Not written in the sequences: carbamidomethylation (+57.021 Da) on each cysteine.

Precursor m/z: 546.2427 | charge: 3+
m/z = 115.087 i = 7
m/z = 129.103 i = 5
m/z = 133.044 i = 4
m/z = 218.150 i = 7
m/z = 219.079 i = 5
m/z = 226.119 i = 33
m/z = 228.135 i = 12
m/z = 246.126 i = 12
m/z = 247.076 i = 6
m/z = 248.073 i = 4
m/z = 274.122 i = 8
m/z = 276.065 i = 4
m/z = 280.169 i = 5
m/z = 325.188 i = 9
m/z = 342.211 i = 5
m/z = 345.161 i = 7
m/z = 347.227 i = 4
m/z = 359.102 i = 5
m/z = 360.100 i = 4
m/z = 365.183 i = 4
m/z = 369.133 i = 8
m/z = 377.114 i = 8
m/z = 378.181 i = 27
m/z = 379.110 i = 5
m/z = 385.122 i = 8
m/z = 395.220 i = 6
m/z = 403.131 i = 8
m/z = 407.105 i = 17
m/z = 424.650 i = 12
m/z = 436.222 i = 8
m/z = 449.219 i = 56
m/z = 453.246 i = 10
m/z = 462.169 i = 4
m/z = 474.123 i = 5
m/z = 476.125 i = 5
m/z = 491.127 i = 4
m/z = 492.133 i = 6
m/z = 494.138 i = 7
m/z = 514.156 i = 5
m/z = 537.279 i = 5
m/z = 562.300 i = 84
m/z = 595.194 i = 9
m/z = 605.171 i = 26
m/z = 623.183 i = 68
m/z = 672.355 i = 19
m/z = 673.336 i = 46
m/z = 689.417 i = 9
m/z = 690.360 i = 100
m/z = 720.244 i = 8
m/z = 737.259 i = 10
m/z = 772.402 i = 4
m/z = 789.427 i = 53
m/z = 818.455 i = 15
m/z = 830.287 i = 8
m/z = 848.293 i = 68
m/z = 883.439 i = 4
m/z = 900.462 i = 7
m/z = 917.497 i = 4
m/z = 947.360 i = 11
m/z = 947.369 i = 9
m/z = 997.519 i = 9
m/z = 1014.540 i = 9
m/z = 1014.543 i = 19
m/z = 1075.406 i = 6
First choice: MDCSEPQVQLACAK
Posterior probability: 99%
PTMs: only the fixed ones
Elemental formula: C65H109N19O24S3
Theoretical neutral mass: 1635.7055 Da
Mass error: +0.5 ppm
Intensity explained: 77%
Bonds covered: 11 of 13
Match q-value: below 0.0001
Neutral mass: 1635.706 Da
Order not fixed by the main ion series: M1-D2, A13-K14
Peaks accounted for:
m/z = 115.087 i = 7 assignment = unknown
m/z = 129.103 i = 5 assignment = y1-H2O
m/z = 133.044 i = 4 assignment = C(cam) immonium
m/z = 218.150 i = 7 assignment = y2
m/z = 219.079 i = 5 assignment = a2
m/z = 226.119 i = 33 assignment = internal PQ
m/z = 228.135 i = 12 assignment = internal QV
m/z = 246.126 i = 12 assignment = unknown
m/z = 247.076 i = 6 assignment = b2
m/z = 248.073 i = 4 assignment = unknown
m/z = 274.122 i = 8 assignment = unknown
m/z = 276.065 i = 4 assignment = internal DC
m/z = 280.169 i = 5 assignment = unknown
m/z = 325.188 i = 9 assignment = internal PQV
m/z = 342.211 i = 5 assignment = unknown
m/z = 345.161 i = 7 assignment = internal LAC
m/z = 347.227 i = 4 assignment = unknown
m/z = 359.102 i = 5 assignment = internal CSE-H2O
m/z = 360.100 i = 4 assignment = unknown
m/z = 365.183 i = 4 assignment = unknown
m/z = 369.133 i = 8 assignment = unknown
m/z = 377.114 i = 8 assignment = internal CSE
m/z = 378.181 i = 27 assignment = y3
m/z = 379.110 i = 5 assignment = a3
m/z = 385.122 i = 8 assignment = unknown
m/z = 395.220 i = 6 assignment = y7++
m/z = 403.131 i = 8 assignment = unknown
m/z = 407.105 i = 17 assignment = b3
m/z = 424.650 i = 12 assignment = unknown
m/z = 436.222 i = 8 assignment = unknown
m/z = 449.219 i = 56 assignment = y4
m/z = 453.246 i = 10 assignment = internal PQVQ
m/z = 462.169 i = 4 assignment = unknown
m/z = 474.123 i = 5 assignment = unknown
m/z = 476.125 i = 5 assignment = b4-H2O
m/z = 491.127 i = 4 assignment = unknown
m/z = 492.133 i = 6 assignment = unknown
m/z = 494.138 i = 7 assignment = b4
m/z = 514.156 i = 5 assignment = unknown
m/z = 537.279 i = 5 assignment = unknown
m/z = 562.300 i = 84 assignment = y5
m/z = 595.194 i = 9 assignment = unknown
m/z = 605.171 i = 26 assignment = b5-H2O
m/z = 623.183 i = 68 assignment = b5
m/z = 672.355 i = 19 assignment = unknown
m/z = 673.336 i = 46 assignment = y6-NH3
m/z = 689.417 i = 9 assignment = unknown
m/z = 690.360 i = 100 assignment = y6
m/z = 720.244 i = 8 assignment = b6
m/z = 737.259 i = 10 assignment = unknown
m/z = 772.402 i = 4 assignment = y7-NH3
m/z = 789.427 i = 53 assignment = y7
m/z = 818.455 i = 15 assignment = unknown
m/z = 830.287 i = 8 assignment = b7-H2O
m/z = 848.293 i = 68 assignment = b7
m/z = 883.439 i = 4 assignment = unknown
m/z = 900.462 i = 7 assignment = y8-NH3
m/z = 917.497 i = 4 assignment = y8
m/z = 947.360 i = 11 assignment = b8
m/z = 947.369 i = 9 assignment = unknown
m/z = 997.519 i = 9 assignment = y9-NH3
m/z = 1014.540 i = 9 assignment = y9
m/z = 1014.543 i = 19 assignment = unknown
m/z = 1075.406 i = 6 assignment = b9

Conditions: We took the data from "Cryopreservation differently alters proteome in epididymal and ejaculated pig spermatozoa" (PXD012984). The sample is from Sus scrofa domesticus. enzyme=trypsin. Recorded on TripleTOF 5600.